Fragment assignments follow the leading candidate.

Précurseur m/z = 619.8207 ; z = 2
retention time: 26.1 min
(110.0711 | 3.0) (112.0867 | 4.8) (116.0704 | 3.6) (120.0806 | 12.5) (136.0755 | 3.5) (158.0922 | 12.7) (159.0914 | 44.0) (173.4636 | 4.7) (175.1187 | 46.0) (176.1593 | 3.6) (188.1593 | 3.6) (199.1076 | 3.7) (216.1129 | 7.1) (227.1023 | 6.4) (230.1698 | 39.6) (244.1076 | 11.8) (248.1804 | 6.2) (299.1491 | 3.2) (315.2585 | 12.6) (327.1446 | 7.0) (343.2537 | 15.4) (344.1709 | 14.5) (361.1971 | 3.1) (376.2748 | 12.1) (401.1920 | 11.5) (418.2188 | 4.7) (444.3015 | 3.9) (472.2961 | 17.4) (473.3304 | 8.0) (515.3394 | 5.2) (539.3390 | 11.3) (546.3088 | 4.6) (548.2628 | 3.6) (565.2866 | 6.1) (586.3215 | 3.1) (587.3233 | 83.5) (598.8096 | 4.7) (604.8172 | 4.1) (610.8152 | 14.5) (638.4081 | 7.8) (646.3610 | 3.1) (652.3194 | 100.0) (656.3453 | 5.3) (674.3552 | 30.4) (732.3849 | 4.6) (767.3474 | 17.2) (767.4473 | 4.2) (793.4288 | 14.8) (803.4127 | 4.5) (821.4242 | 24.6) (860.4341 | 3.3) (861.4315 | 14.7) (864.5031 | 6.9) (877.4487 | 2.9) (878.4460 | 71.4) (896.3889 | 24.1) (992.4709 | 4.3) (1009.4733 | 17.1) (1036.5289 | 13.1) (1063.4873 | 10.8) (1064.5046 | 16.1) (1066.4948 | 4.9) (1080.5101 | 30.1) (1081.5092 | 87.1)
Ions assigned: 175.1187 (y1) | 361.1971 (y2) | 418.2188 (y3) | 565.2866 (y4) | 652.3194 (y5) | 767.3474 (y6) | 896.3889 (y7) | 343.2537 (b1) | 472.2961 (b2) | 587.3233 (b3) | 674.3552 (b4) | 821.4242 (b5) | 878.4460 (b6) | 158.0922 (y1-NH3) | 344.1709 (y2-NH3) | 401.1920 (y3-NH3) | 548.2628 (y4-NH3) | 656.3453 (b4-H2O) | 803.4127 (b5-H2O) | 860.4341 (b6-H2O) | 315.2585 (a1) | 444.3015 (a2) | 646.3610 (a4) | 793.4288 (a5) | 610.8152 (precursor-H2O++) | 216.1129 (internal GW-CO) | 244.1076 (internal GW) | 112.0867 (imm. R-NH3) | 120.0806 (imm. F) | 159.0914 (imm. W) | 230.1698 (whole tag)
Putative IDs:
1) (tmt)-LEDSFGWR, 99%
Elemental formula: C54[13C]4H84N13[15N]O16 | Calculated mass: 1237.6294 Da | Error: -2.1 ppm | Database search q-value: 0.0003 | Neutral mass: 1237.627 Da | Order not fixed by the main ion series: none

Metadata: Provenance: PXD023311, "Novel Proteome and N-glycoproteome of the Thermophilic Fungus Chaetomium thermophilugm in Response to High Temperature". Material from Thermochaetoides thermophila was analysed. Sample conditions: strain: CGMCC 3.17990; material: mycelium; medium: CCM medium; time: 3 days growth; temperature: 30, 50 and 55 °C mixed in one TMT set; fraction: 1. Protease for the digest: trypsin. Measured on Q Exactive Plus (HCD).